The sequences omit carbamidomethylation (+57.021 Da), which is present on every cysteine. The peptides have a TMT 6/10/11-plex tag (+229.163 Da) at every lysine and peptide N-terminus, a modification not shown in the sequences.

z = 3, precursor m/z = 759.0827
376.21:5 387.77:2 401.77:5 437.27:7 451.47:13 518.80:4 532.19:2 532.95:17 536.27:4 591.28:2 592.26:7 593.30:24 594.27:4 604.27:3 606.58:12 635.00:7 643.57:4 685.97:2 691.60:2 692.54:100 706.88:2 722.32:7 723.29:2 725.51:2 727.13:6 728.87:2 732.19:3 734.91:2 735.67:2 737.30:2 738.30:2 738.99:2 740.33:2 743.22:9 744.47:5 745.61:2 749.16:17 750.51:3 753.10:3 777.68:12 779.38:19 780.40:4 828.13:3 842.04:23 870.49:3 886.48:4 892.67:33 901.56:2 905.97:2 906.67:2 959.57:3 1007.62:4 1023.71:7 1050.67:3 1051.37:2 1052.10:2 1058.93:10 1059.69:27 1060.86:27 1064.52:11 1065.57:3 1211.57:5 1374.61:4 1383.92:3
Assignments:
376.21	y1
536.27	y2
593.30	y3
722.32	y4
779.38	y5
892.67	y6
1007.62	y7
1064.52	y8
1211.57	y9
1374.61	y10
737.30	y11++
401.77	b4++
901.56	b5
451.47	b5++
635.00	b8++
692.54	b9++
749.16	b10++
777.68	b11++
842.04	b12++
870.49	b13++
532.95	y8++ or b6++
606.58	b7++ or y9++
594.27	y3 isotope
723.29	y4 isotope
780.40	y5 isotope
1065.57	y8 isotope
Ranked matches: {"GGKTVYFGDLGEGCK": "confident"}
Elemental formula: C93[13C]12H166N21[15N]3O29S
Theoretical neutral mass: 2274.2287 Da
Bond coverage: 11 of 14
Order not shown by the fragments: G1-T4

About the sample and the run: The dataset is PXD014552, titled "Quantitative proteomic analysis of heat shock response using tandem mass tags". The sample analysed here came from Saccharomyces cerevisiae. Experimental condition: run type: fraction series; method: TMT 2-plex, multinotch SPS-MS3, Orbitrap Fusion; fraction: super-fraction 10. Expect fragment mass errors of up to 0.5 m/z.